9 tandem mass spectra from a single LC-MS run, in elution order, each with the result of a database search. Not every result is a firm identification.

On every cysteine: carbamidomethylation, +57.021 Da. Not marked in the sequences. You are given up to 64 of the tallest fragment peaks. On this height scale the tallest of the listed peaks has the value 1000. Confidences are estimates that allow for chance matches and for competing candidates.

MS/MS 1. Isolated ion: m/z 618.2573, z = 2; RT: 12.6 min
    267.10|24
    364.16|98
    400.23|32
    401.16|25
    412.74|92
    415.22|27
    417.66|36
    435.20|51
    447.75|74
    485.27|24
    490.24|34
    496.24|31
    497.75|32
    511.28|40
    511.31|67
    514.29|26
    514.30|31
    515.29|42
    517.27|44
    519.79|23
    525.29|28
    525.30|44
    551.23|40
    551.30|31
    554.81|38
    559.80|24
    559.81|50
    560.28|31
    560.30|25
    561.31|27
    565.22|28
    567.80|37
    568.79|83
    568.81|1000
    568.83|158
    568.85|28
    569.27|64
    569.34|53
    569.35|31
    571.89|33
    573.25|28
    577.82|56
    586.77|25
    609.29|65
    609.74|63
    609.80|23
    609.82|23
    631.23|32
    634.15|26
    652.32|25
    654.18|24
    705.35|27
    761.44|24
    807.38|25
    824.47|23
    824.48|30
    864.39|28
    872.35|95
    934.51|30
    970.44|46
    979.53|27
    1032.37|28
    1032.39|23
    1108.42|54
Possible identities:
- RY(ph)QCLACGK: 0.90
Modified residues: phosphorylation on Y2; Chemical formula: C47H79N16O17PS2; Intensity explained: 9%; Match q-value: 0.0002; Order not shown by the fragments: R1-L5, G8-K9
Assignments: 364.16 y3 | 401.16 b5++ | 435.20 y4 | 569.27 p-H3PO4++ | 609.74 p-NH3++ | 1032.37 b7

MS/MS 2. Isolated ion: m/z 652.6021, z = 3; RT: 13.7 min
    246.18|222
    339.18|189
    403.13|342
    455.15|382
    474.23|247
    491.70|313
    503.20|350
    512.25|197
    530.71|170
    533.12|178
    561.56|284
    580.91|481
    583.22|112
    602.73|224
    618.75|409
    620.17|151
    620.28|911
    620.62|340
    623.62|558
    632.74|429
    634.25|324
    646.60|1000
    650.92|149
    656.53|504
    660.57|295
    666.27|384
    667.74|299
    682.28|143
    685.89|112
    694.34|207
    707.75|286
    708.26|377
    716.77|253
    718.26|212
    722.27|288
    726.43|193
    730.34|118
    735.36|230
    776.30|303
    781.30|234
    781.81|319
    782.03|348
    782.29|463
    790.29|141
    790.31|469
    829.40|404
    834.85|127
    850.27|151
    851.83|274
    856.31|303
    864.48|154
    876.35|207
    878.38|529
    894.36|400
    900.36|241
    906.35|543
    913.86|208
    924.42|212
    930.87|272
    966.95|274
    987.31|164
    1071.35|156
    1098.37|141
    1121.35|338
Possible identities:
- HRPSDHSY(ph)SDSTEMVK: 0.90
Modified residues: phosphorylation on Y8; Chemical formula: C77H119N24O32PS; Intensity explained: 16%; Order not shown by the fragments: H1-D5, S7-Y8, S9-D10, S11-E13, V15-K16
Assignments: 246.18 y2 | 530.71 b8++ | 646.60 p-H2O+++ | 682.28 y11++ | 694.34 y6 | 716.77 b12-H2O++ | 730.34 b6 | 781.30 b13-H2O++ | 790.29 b13++ | 878.38 y8-H2O

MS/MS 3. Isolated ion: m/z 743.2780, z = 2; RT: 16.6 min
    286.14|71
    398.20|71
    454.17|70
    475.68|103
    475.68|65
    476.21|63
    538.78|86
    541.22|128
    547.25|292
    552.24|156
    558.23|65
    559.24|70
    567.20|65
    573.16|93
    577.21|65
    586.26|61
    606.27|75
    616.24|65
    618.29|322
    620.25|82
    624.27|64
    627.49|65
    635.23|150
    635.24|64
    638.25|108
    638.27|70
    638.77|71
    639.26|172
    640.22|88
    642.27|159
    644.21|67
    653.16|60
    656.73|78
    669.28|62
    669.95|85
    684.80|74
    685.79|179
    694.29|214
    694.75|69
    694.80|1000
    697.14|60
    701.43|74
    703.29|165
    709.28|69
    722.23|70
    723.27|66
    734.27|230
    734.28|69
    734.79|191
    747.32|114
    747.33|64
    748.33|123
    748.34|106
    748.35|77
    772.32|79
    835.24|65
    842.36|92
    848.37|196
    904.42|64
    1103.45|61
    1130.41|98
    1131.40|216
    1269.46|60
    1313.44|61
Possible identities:
- SEGFDTY(ph)RCDR: 0.55
- SEGFDT(ph)YRCDR: 0.30
Too few site-determining ions to place the modification firmly.
Assignments for the leading candidate: 475.68 y6++ | 606.27 y4 | 635.24 y9++ | 694.29 p-H3PO4++ | 734.27 p-H2O++ | 1269.46 y9

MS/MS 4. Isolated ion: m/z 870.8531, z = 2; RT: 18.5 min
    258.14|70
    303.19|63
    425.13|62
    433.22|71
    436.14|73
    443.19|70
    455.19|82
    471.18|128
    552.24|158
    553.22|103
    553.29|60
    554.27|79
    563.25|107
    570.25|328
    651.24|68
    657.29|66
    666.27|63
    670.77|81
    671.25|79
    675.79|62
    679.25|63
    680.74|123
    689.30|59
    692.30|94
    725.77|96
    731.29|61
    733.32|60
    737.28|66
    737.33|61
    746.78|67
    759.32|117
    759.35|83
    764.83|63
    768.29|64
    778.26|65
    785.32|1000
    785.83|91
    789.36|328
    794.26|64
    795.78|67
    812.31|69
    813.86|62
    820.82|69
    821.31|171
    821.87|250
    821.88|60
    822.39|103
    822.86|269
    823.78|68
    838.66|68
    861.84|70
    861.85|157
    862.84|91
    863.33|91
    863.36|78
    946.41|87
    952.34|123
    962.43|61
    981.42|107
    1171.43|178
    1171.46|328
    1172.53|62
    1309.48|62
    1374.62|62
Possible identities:
- GNPDSVSNT(ph)PEMEQR: 0.75
- GNPDSVS(ph)NTPEMEQR: 0.25
Too few site-determining ions to place the modification firmly.
Assignments for the leading candidate: 443.19 a5 | 471.18 b5 | 552.24 b6-H2O | 553.22 b6-NH3 | 563.25 y4 | 570.25 b6 | 657.29 b7 | 670.77 y11-NH3++ | 692.30 y5 | 785.32 y13++ | 789.36 y6 | 821.87 p-H3PO4++ | 861.84 p-H2O++ | 952.34 b9 | 1171.46 y9 | 1172.53 y10-H3PO4 | 1309.48 b12 | 1374.62 y12-H3PO4

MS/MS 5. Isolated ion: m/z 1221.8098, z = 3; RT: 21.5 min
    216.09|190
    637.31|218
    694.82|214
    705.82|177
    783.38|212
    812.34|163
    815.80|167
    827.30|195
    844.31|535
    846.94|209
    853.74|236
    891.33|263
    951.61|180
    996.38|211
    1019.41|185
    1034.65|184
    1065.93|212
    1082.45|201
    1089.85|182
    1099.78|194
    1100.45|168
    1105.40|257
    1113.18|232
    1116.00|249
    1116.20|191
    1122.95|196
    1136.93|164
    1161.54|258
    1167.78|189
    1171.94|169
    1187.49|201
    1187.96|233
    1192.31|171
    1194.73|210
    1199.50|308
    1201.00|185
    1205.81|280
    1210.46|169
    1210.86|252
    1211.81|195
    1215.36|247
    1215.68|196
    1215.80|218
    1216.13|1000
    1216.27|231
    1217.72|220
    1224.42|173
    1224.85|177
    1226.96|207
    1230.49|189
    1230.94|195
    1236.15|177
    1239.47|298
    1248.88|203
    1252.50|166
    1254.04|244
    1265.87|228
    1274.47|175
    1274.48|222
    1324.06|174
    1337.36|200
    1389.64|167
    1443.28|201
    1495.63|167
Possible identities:
- QGGYSQSNYNSPGSGQNYSGPPSSY(ph)QSSQGGY(ph)GR: 0.30
- QGGYSQSNYNSPGSGQNYSGPPSSY(ph)QSS(ph)QGGYGR: 0.05
- another sequence or form: 0.65
Too few site-determining ions to place the modification firmly.
Assignments for the leading candidate: 815.80 y14++ | 844.31 y15++ | 891.33 y8 | 1019.41 y9 | 1215.80 p-H2O+++ | 1216.13 p-NH3+++ | 1230.94 y23-NH3++ | 1239.47 y23++ | 1274.48 y24-NH3++

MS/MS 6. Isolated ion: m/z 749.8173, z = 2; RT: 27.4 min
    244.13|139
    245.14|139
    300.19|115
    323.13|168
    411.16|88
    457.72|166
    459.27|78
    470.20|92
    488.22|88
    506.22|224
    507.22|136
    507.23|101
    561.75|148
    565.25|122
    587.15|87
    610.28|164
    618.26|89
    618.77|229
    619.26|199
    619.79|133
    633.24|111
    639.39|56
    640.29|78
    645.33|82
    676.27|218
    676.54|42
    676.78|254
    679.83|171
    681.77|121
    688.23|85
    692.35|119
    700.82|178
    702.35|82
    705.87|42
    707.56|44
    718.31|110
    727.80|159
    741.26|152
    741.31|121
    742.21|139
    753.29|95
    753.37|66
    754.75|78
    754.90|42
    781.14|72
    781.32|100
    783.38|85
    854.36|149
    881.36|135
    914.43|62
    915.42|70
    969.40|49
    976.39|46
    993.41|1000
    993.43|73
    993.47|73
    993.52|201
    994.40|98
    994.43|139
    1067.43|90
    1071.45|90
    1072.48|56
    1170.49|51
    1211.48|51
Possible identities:
- FDDKPDYSY(ph)LR: 0.95
Modified residues: phosphorylation on Y9; Chemical formula: C65H92N15O24P; Intensity explained: 32%; Order not shown by the fragments: D3-K4, P5-D6, S8-R11
Assignments: 488.22 b4-H2O | 506.22 b4 | 618.26 y4 | 618.77 y9++ | 676.27 y10++ | 700.82 p-H3PO4++ | 718.31 b6 | 741.31 p-NH3++ | 781.32 y5 | 881.36 b7 | 976.39 y7-NH3 | 993.41 y7

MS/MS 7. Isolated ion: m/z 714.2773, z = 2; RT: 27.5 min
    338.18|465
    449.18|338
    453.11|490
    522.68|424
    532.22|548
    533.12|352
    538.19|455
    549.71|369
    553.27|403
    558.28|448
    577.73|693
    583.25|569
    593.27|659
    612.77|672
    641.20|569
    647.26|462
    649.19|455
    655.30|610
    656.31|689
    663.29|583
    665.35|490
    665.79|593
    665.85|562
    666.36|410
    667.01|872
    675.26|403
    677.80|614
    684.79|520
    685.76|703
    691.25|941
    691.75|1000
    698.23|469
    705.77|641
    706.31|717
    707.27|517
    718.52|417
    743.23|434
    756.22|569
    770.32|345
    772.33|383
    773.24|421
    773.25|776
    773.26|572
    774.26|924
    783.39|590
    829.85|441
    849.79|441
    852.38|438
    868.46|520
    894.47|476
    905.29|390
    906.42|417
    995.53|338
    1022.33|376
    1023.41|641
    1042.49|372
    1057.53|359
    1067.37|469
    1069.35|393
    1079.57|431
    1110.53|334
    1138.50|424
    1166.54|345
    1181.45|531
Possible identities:
- RY(ph)EEDMYWR: 0.90
Modified residues: phosphorylation on Y2; Chemical formula: C60H83N16O21PS; Intensity explained: 12%; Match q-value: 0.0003; Order not shown by the fragments: R1-E4, M6-Y7, W8-R9
Assignments: 641.20 b4-NH3 | 655.30 y4 | 705.77 p-NH3++ | 756.22 b5-NH3 | 770.32 y5 | 773.25 b5 | 1067.37 b7

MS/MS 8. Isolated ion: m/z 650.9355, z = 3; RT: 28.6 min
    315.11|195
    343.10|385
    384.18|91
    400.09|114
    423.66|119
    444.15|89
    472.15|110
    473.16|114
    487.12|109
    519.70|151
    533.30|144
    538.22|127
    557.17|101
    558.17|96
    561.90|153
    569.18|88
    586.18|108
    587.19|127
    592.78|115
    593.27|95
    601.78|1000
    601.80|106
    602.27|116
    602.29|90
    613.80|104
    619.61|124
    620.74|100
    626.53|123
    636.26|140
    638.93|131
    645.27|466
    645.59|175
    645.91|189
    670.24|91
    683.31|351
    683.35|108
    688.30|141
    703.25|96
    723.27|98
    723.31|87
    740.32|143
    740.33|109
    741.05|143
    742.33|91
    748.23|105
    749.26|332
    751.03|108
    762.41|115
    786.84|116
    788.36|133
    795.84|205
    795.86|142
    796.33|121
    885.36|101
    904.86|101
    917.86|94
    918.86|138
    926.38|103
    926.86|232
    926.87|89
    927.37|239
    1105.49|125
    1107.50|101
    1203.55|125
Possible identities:
- VY(ph)ENYPTY(ph)DLTERK: 0.99
Modified residues: phosphorylation on Y2 and phosphorylation on Y8; Chemical formula: C81H121N19O33P2; Intensity explained: 44%; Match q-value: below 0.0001; Order not shown by the fragments: T7-L10, T11-K14
Assignments: 315.11 a2 | 343.10 b2 | 444.15 a3 | 472.15 b3 | 487.12 int. Y(ph)EN | 533.30 y4 | 586.18 b4 | 592.78 y9-H2O++ | 593.27 y9-NH3++ | 601.78 y9++ | 645.27 p-NH3+++ | 683.31 y10++ | 740.33 y11++ | 749.26 b5 | 795.84 y12-H2O++ | 796.33 y12-NH3++ | 917.86 y13-NH3++ | 926.38 y13++ | 1105.49 y8

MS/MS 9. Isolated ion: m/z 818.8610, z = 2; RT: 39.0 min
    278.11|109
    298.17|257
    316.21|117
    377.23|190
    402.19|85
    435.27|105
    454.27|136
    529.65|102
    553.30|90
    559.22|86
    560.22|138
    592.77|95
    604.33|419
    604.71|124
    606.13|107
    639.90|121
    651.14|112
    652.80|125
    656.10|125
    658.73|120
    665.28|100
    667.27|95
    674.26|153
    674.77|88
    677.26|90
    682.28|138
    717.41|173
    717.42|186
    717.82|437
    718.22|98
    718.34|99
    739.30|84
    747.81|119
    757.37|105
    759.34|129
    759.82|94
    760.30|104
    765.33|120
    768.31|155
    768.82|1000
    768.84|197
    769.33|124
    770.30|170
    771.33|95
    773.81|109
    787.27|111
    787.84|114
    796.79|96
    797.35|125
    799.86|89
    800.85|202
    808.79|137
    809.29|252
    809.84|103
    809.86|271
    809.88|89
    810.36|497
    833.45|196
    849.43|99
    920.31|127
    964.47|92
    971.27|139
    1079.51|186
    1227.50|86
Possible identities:
- TTLY(ph)DMDIDITQK: 0.90
Modified residues: phosphorylation on Y4; Chemical formula: C67H110N15O28PS; Intensity explained: 27%; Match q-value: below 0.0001; Order not shown by the fragments: L3-Y4, M6-D7, D9-K13
Assignments: 298.17 b3-H2O | 559.22 b4 | 604.33 y5 | 674.26 b5 | 717.41 y6 | 717.82 y11++ | 759.34 y12-H2O++ | 759.82 y12-NH3++ | 787.27 b6-H2O | 809.86 p-H2O++ | 810.36 p-NH3++ | 920.31 b7

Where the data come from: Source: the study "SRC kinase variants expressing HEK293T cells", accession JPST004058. The sample under study is from Homo sapiens. Conditions of this sample: strain: HEK293T; material: cell lysate; extract: TiO2 phosphopeptide enrichment. Proteolysis: trypsin.